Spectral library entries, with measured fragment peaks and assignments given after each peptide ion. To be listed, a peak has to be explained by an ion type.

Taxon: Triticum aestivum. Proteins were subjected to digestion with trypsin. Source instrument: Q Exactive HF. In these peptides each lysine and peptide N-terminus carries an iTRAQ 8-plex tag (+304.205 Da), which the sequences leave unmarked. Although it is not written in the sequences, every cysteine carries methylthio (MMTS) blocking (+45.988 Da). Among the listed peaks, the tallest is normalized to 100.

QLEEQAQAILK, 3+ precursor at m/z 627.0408
101.071=29% [immonium Q],102.055=21% [immonium E],172.108=7% [int. QA-CO],200.103=31% [int. QA],240.097=16% [int. EQ-H2O],241.081=9% [int. EE-H2O]
243.134=8% [int. LE],258.108=14% [int. EQ],259.092=7% [int. EE],271.139=7% [int. AQA],305.211=14% [whole tag],372.175=7% [int. LEE]
433.269=84% [b1],451.315=89% [y1],500.234=6% [int. LEEQ],518.356=6% [a2],546.352=51% [b2],564.399=100% [y2]
647.400=5% [a3],675.394=74% [b3],677.483=35% [y3],748.520=30% [y4],776.443=7% [a4],804.437=49% [b4]
859.552=6% [y5-NH3],876.579=7% [y5],904.501=6% [a5],932.495=69% [b5],1003.532=35% [b6],1131.589=15% [b7]
1202.629=18% [b8]
Estimated confidence: near certain, 99%